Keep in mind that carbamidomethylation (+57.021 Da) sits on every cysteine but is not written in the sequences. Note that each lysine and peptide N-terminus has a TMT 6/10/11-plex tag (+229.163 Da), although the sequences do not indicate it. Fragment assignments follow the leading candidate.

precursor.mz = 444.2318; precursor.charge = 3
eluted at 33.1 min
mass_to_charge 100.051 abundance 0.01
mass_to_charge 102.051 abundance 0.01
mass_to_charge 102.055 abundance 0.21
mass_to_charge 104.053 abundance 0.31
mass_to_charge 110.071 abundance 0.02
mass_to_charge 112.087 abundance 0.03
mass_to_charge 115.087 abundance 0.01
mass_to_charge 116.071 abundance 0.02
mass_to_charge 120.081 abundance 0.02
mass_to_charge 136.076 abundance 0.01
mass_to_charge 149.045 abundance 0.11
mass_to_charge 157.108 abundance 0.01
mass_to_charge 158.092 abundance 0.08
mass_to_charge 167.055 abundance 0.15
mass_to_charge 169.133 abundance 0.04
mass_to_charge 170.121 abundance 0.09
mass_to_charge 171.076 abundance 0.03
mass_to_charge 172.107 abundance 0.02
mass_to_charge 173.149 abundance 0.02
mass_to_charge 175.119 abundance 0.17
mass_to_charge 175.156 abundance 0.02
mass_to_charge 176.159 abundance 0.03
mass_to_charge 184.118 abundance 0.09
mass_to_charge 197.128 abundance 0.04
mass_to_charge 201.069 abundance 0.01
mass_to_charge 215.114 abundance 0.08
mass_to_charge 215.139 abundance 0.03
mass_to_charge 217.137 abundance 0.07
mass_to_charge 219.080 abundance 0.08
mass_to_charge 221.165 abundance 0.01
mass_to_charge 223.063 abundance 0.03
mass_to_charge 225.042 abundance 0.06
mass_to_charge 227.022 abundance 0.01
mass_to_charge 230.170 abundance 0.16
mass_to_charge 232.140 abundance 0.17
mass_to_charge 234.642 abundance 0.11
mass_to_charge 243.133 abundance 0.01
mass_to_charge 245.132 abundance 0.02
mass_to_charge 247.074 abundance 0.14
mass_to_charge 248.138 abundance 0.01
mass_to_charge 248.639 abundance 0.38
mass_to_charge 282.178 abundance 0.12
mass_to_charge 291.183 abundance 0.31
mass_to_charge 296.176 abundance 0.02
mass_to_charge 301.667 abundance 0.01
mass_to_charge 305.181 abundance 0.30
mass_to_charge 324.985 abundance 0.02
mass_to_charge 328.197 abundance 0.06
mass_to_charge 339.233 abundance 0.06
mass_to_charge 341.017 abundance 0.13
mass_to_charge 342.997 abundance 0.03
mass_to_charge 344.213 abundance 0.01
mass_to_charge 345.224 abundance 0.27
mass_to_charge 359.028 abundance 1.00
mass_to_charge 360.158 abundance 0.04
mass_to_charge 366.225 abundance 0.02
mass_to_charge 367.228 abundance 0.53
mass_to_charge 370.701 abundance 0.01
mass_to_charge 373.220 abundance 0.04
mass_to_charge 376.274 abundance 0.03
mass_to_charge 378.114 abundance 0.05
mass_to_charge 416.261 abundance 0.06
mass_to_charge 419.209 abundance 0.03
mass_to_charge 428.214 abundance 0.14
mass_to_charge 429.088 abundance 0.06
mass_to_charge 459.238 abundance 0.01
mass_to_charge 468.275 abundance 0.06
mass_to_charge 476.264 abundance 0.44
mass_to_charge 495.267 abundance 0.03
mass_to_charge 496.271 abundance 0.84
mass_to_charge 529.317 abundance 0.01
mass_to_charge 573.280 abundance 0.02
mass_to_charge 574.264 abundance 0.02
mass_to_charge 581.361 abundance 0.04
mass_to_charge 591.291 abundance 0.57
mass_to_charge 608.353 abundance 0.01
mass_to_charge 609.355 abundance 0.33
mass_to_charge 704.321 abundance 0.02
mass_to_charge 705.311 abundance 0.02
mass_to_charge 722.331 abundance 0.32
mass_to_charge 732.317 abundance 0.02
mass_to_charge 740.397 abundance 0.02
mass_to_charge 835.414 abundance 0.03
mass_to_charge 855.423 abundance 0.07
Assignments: y1 +R at 175.119, y2 +G at 232.140, y3 +L at 345.224, y4 +M at 476.264, y5 +D at 591.291, y6 +M at 722.331, y7 +L at 835.414, b1 +H at 367.228, b1^2 at 184.118, b2 +E at 496.271, b2^2 at 248.639, b3 +L at 609.355, b3^2 at 305.181, b4 +M at 740.397, b4^2 at 370.701, b5 +D at 855.423, b5^2 at 428.214, y1-18 at 157.108, y1-17 at 158.092, y2-17 at 215.114, y3-17 at 328.197, y4-17 at 459.238, y5-18 at 573.280, y5-17 at 574.264, y6-18 at 704.321, y6-17 at 705.311, b3-18^2 at 296.176, b5-18^2 at 419.209, a1 at 339.233, a2 at 468.275, a3 at 581.361, int. EL-28 at 215.139, int. LM-28 at 217.137, int. MD-28 at 219.080, int. EL at 243.133, int. LM at 245.132, int. MD at 247.074, int. LMD at 360.158, int. MDM at 378.114, imm E at 102.055, imm M at 104.053, imm H at 110.071, imm R-17 at 112.087, whole tag at 230.170
Call: HELMDMLGR
Reliability: 99%
Chemical formula: C53[13C]4H96N15[15N]O16S2; Calculated monoisotopic mass: 1329.6736 Da; Precursor mass error: -0.0 ppm; Explained intensity: 70%; Source protein: GTPase Era (era, A0A6P1ZP37); Taxon: Oceanidesulfovibrio marinus; Neutral mass: 1329.674 Da

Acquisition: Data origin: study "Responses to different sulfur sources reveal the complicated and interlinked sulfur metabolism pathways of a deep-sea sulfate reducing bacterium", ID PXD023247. Origin (species): Oceanidesulfovibrio marinus. Sample conditions: run type: fraction series; strain: CS1; material: cells. Cleaved with trypsin. Peptides were fragmented with HCD and the spectra were recorded on Q Exactive Plus.